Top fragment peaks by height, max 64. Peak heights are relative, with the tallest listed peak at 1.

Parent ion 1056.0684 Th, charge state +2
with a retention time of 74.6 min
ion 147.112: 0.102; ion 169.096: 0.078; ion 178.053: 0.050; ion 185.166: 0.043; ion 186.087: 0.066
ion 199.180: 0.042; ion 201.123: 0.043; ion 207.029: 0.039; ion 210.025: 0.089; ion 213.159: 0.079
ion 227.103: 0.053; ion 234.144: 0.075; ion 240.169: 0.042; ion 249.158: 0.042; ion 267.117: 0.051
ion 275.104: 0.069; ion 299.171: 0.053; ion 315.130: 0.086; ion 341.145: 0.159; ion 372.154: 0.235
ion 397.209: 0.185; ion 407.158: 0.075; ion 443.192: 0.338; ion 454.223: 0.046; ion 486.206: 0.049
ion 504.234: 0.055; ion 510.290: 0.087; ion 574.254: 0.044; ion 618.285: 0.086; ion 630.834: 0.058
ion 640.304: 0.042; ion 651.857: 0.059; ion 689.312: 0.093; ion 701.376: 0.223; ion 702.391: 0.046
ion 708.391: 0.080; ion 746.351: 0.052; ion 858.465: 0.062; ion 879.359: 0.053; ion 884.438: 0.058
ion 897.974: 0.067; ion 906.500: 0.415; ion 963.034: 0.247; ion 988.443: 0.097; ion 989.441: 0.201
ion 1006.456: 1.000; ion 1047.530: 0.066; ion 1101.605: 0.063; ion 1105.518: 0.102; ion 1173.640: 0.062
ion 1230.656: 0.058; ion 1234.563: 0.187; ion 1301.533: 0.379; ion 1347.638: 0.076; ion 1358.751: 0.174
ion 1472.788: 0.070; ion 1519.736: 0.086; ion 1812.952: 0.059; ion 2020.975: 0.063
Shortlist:
1. ADIPENIKEHLIVELYSK (confidence 99%)
Chemical formula: C96H155N23O30
Calculated mass: 2110.1310 Da
Bonds covered: 11 of 17
Observed mass: 2110.122 Da
Order taken from the database: A1-D2, E5-N6, E9-L11, I12-V13, L15-Y16
Interpreted peaks: y1 at 147.112, y2 at 234.144, internal PEN at 341.145, b4 at 397.209, y4 at 510.290, b11^2 at 630.834, b6 at 640.304, y15-NH3^2 at 897.974, y15^2 at 906.500, y16^2 at 963.034, y10 at 1230.656, y11 at 1358.751, b13 at 1472.788

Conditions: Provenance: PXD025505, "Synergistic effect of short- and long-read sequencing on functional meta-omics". Experimental condition: organism: human gut metagenome; material: feces; clinical group: healthy; extract: protein fraction from sequential DNA/RNA/protein extraction, in-gel tryptic digest. The enzyme used for digestion was trypsin. Acquisition instrument: Q Exactive HF.